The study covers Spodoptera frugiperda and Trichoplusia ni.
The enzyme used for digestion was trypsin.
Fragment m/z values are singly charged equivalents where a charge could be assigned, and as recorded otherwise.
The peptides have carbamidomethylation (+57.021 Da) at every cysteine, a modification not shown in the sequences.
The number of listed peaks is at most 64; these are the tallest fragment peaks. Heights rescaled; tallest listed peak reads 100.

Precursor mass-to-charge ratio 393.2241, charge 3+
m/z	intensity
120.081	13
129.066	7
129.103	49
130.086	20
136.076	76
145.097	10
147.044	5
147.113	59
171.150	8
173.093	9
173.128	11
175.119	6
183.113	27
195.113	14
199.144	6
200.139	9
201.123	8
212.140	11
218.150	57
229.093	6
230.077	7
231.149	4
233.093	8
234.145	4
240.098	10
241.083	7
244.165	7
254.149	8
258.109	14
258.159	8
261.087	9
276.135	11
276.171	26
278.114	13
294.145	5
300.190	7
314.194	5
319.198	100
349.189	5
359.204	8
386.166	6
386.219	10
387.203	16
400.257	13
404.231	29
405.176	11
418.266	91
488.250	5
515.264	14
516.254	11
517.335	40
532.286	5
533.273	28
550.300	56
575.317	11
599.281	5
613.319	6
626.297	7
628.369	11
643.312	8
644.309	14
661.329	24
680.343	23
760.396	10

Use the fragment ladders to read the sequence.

The precursor at m/z 393.2241 with charge 3+ has a neutral mass of 1176.650 Da.

Reading from the C-terminal end, the y series starts at water plus a proton (19.018):
y1 147.113: +128.095 = K
y2 218.150: +71.037 = A
y3 319.198: +101.048 = T
y4 418.266: +99.068 = V
y5 517.335: +99.069 = V
From the last y ion up to MH+: 660.32 = unidentified residues

The b ladder begins at 1.007 (a proton) and is read from the N-terminus:
b2 276.171: +275.164 = possibly F + K (order not shown)
b3 404.231: +128.060 = Q
b4 533.273: +129.042 = E
b5 661.329: +128.056 = Q
b6 760.396: +99.067 = V

Together the steps give [275.164]QEQVVTAK, with each open stretch written as its mass.

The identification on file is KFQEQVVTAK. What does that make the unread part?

275.164 = KF (calculated 275.163)
Calculated mass 1176.650 Da; observed 1176.650 Da.

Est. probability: 0.99
Fragment assignments: 147.113 y1, 218.150 y2, 319.198 y3, 418.266 y4, 517.335 y5, 276.171 b2, 404.231 b3, 533.273 b4, 661.329 b5, 760.396 b6, 129.103 y1-H2O, 130.086 y1-NH3, 200.139 y2-H2O, 201.123 y2-NH3, 400.257 y4-H2O, 628.369 y6-NH3, 314.194 y6-H2O^2+, 258.159 b2-H2O, 386.219 b3-H2O, 387.203 b3-NH3, 515.264 b4-H2O, 644.309 b5-NH3, 145.097 int(TA-CO), 171.150 int(VV-CO), 173.093 int(TA), 199.144 int(VV), 240.098 int(QE-H2O), 258.109 int(QE), 276.135 int(FQ), 300.190 int(VVT), 386.166 int(QEQ), 405.176 int(FQE), 120.081 imm. F